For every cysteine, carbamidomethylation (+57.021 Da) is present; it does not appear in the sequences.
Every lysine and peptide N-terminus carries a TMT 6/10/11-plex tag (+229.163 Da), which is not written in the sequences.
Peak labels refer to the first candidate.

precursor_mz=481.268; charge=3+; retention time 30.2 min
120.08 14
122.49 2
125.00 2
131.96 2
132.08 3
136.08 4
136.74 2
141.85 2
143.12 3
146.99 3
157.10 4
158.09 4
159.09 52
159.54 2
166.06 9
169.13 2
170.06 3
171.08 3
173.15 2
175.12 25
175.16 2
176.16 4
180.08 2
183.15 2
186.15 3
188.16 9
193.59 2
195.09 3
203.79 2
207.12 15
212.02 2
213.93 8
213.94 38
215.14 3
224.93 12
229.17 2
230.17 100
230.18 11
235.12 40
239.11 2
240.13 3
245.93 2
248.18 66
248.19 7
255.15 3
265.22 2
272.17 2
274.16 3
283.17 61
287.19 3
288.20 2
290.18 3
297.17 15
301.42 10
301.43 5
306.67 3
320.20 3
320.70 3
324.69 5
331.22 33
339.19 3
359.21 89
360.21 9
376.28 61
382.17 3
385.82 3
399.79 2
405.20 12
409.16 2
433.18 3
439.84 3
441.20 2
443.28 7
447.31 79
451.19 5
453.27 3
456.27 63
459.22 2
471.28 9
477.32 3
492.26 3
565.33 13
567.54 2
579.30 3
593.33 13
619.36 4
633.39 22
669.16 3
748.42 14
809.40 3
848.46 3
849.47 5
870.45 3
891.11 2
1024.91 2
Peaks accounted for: 376.28 y1 | 447.31 y2 | 633.39 y3 | 748.42 y4 | 849.47 y5 | 359.21 b1 | 456.27 b2 | 593.33 b3 | 297.17 b3 2+ | 809.40 b5 | 405.20 b5 2+ | 331.22 a1 | 565.33 a3 | 207.12 int PH-CO | 235.12 int PH | 239.11 int HT | 451.19 int PHTD | 159.09 immonium W | 230.17 tag ion
Putative peptide: EPHTDWAK
Confidence: very strong
Modified residues: only the fixed ones
Calculated mass: 1440.7767 Da
Bond coverage: 7 of 7
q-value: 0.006
Precursor neutral mass: 1440.782 Da
Residues whose order the peaks leave open: none

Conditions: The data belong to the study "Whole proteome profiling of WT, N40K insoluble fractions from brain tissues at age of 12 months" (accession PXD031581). Sample species: Mus musculus. Conditions of this sample: run type: fraction series; material: hippocampus; time: 12 months of age; extract: RIPA-insoluble fraction (8 M urea, 2% SDS); tmt mix: wild type and N40K transgenic; fraction: 36. Enzymatic digestion was performed using trypsin. Note that the data were acquired on Q Exactive HF with HCD fragmentation.